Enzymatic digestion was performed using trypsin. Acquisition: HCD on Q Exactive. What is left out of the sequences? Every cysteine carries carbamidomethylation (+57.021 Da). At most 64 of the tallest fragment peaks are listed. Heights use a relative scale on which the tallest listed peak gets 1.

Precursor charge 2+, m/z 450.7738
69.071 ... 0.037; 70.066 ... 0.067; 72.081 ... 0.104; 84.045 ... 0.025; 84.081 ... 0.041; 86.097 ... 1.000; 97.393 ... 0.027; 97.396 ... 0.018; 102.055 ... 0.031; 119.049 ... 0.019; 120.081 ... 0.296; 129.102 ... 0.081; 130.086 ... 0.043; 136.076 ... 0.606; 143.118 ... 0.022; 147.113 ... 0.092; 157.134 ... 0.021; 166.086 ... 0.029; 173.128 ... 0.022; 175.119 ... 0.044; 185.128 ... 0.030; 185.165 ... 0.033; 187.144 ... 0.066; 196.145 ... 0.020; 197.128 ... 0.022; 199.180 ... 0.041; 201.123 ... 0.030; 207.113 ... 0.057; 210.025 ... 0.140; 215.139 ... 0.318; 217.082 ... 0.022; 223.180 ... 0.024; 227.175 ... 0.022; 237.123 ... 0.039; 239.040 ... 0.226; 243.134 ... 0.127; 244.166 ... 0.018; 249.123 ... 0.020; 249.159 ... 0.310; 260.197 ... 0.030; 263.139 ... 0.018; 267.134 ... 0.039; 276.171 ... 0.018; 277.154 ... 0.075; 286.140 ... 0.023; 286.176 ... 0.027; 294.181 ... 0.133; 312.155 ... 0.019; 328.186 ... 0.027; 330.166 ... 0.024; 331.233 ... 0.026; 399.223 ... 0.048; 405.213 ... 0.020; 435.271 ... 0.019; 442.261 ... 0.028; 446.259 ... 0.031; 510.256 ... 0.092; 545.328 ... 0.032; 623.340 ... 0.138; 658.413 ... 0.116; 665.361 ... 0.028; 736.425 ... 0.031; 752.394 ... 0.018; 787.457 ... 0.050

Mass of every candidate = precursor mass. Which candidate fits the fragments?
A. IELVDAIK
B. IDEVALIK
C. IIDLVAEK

It is A, IELVDAIK.

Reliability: confident, 99%
Peak annotations: 72.08 -> V immonium, 84.05 -> E-18 immonium, 84.08 -> K-17 immonium, 86.10 -> L/I immonium, 102.06 -> E immonium, 129.10 -> y1-18, 130.09 -> y1-17, 147.11 -> y1, 157.13 -> internal AI-28, 185.13 -> internal AI, 215.14 -> a2, 243.13 -> b2, 260.20 -> y2, 286.14 -> internal VDA, 328.19 -> internal LVD, 331.23 -> y3, 399.22 -> internal LVDA, 442.26 -> precursor-17^2+, 446.26 -> y4, 545.33 -> y5, 623.34 -> b6-18, 658.41 -> y6, 736.43 -> b7-18, 787.46 -> y7